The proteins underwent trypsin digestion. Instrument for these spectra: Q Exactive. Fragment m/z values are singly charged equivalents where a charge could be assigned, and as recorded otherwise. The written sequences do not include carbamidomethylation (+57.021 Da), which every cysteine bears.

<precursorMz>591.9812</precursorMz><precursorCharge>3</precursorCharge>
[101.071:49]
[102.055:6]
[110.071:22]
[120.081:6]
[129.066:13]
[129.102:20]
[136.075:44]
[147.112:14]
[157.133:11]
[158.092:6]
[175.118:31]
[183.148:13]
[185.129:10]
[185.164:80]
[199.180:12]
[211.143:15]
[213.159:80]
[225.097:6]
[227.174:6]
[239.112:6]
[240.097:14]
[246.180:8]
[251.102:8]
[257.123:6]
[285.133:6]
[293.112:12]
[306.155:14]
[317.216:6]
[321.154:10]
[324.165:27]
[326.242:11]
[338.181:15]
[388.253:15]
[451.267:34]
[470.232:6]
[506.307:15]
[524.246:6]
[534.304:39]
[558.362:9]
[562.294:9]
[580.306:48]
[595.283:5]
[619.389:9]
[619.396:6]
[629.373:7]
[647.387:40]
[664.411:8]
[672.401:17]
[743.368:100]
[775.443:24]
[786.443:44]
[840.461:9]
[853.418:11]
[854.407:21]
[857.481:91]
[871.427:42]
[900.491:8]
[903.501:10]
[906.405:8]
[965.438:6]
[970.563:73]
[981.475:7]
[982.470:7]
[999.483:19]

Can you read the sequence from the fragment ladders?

The neutral mass calculated from the precursor m/z 591.9812 and charge 3+ is 1772.922 Da.

Reading from the C-terminal end, the y series starts at water plus a proton (19.018):
y1 175.118: +156.100 = R
y2 338.181: +163.063 = Y
y3 451.267: +113.086 = L/I
y4 580.306: +129.039 = E
y5 743.368: +163.062 = Y
y6 871.427: +128.059 = Q
y7 999.483: +128.056 = Q
From the last y ion up to MH+: 774.45 = an unread stretch

The b series goes from the N-terminus, and its starting value is a proton (1.007):
b(n) 324.165: +323.158 = tentatively H + W, order unknown
b(n) 534.304: +210.139 = tentatively L/I + P, order unknown
b(n) 647.387: +113.083 = L/I
b(n) 775.443: +128.056 = Q
b(n) 903.501: +128.058 = Q

Partial sequence: [323.158][210.139]LQQQYELYR. Mass does not tell L from I, so L stands for either.

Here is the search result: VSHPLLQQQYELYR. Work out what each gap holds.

323.158 = VSH (calculated 323.159)
210.139 = PL (calculated 210.137)
Total: 1772.921 Da calculated, 1772.922 Da from the precursor.

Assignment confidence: 99%
Identified fragments: 101.07 -> Imm-Q; 102.06 -> Imm-E; 110.07 -> Imm-H; 136.08 -> Imm-Y; 158.09 -> y1-NH3; 175.12 -> y1; 183.15 -> internal PL-CO; 199.18 -> internal LL-CO; 211.14 -> internal PL; 225.10 -> internal SH; 227.17 -> internal LL; 257.12 -> internal QQ; 293.11 -> internal YE; 306.16 -> b3-H2O; 321.15 -> y2-NH3; 324.17 -> b3; 338.18 -> y2; 451.27 -> y3; 506.31 -> a5; 534.30 -> b5; 562.29 -> y4-H2O; 580.31 -> y4; 619.39 -> a6; 629.37 -> b6-H2O; 647.39 -> b6; 743.37 -> y5; 775.44 -> b7; 853.42 -> y6-H2O; 854.41 -> y6-NH3; 871.43 -> y6; 903.50 -> b8; 981.48 -> y7-H2O; 982.47 -> y7-H2O iso1; 999.48 -> y7